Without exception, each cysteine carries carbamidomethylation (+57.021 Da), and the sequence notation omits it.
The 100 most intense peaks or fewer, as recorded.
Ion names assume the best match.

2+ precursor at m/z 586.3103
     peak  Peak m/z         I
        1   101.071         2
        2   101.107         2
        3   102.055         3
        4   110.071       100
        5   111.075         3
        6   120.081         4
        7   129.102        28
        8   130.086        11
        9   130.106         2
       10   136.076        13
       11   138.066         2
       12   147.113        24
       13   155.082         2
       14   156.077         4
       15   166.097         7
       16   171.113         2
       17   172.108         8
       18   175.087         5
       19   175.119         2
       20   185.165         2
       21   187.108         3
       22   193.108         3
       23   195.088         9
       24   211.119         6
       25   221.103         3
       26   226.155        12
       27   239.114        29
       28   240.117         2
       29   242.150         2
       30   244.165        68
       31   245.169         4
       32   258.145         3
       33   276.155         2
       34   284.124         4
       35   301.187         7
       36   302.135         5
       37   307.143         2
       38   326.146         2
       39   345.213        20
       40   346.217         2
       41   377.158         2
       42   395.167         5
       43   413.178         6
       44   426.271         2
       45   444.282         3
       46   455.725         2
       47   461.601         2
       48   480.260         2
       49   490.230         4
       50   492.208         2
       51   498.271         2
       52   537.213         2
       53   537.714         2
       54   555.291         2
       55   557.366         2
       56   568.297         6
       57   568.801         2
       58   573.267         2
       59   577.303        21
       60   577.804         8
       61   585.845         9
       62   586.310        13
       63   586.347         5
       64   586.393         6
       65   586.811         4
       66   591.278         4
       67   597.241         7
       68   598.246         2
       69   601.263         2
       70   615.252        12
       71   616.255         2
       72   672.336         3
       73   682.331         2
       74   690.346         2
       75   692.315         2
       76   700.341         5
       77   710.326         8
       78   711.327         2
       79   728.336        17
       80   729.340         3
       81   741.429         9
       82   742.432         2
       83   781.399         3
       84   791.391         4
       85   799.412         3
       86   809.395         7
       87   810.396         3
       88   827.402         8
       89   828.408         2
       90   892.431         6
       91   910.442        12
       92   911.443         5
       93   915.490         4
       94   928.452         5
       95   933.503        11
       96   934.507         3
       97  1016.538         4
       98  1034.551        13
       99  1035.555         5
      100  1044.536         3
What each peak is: 101.107 -> imm(K), 110.071 -> imm(H), 111.075 -> imm(H) 13C, 129.102 -> y1-H2O, 130.086 -> y1-NH3, 130.106 -> y1-H2O 13C, 147.113 -> y1, 211.119 -> a2, 221.103 -> b2-H2O, 226.155 -> y2-H2O, 239.114 -> b2, 240.117 -> b2 13C, 244.165 -> y2, 245.169 -> y2 13C, 326.146 -> b3, 345.213 -> y3, 346.217 -> y3 13C, 395.167 -> b4-H2O, 413.178 -> b4, 426.271 -> y4-H2O, 444.282 -> y4, 455.725 -> b8-H2O++, 490.230 -> SSW(ox)L internal, 557.366 -> y5, 577.303 -> precursor-H2O++, 577.804 -> precursor-H2O++ 13C, 586.310 -> precursor++, 586.811 -> precursor++ 13C, 597.241 -> b5-H2O, 598.246 -> b5-H2O 13C, 615.252 -> b5, 616.255 -> b5 13C, 700.341 -> a6, 710.326 -> b6-H2O, 711.327 -> b6-H2O 13C, 728.336 -> b6, 729.340 -> b6 13C, 741.429 -> y6-H2O, 742.432 -> y6-H2O 13C, 799.412 -> a7, 809.395 -> b7-H2O, 810.396 -> b7-H2O 13C, 827.402 -> b7, 828.408 -> b7 13C, 910.442 -> b8-H2O, 911.443 -> b8-H2O 13C, 915.490 -> y8-H2O, 928.452 -> b8, 933.503 -> y8, 934.507 -> y8 13C, 1016.538 -> y9-H2O, 1034.551 -> y9, 1035.555 -> y9 13C
ID: HTSSW(ox)LVTPK (prob. 90%)
Chemical formula: C53H82N14O16
Calculated mass: 1170.6033 Da
Precursor mass error: +2.3 ppm
Explained intensity: 76%
Backbone bonds with an ion: 9 of 9
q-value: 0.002
Observed mass: 1170.606 Da
Residues the ladder does not order: none

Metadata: The sample was obtained from Mus musculus. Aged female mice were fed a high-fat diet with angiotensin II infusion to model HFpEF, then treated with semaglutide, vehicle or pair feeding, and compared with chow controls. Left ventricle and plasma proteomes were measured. The peptides come from proteins digested with trypsin. The fragments were produced by HCD.